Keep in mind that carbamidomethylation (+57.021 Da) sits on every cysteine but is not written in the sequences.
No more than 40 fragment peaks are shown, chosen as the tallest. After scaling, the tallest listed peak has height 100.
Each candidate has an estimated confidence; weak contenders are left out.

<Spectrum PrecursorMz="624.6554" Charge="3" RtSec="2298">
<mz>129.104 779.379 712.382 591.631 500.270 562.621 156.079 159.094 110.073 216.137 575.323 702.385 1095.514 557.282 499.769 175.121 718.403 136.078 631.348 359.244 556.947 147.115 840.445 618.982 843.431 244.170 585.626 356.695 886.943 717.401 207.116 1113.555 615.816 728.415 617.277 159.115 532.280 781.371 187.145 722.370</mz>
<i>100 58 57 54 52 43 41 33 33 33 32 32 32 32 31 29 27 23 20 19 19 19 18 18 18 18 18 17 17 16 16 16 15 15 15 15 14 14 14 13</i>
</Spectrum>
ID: VSKDDTLSWQHTDAIR [almost certain, 99%]
Elemental formula: C80H126N24O28
Calculated mass: 1870.9173 Da
Bonds covered: 9 of 15
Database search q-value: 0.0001
Organism: Carnobacterium maltaromaticum
Observed mass: 1870.944 Da
Peak labels: imm H (110.073); imm W (159.094); a2 (159.115); y1 (175.121); int. SK (216.137); y6(2+) (356.695); y3 (359.244); y9(2+) (557.282); y14(3+) (562.621); y5 (575.323); y15(3+) (591.631); prec-NH3(3+) (618.982); y6 (712.382); y13(2+) (779.379); y7 (840.445); y14(2+) (843.431); y15(2+) (886.943); y9 (1113.555)

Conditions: The sample: material: bacterial cells; medium: meat simulation medium; time: exponential growth phase. The proteins underwent trypsin digestion. Fragment spectra were generated by HCD and measured on Q Exactive HF-X.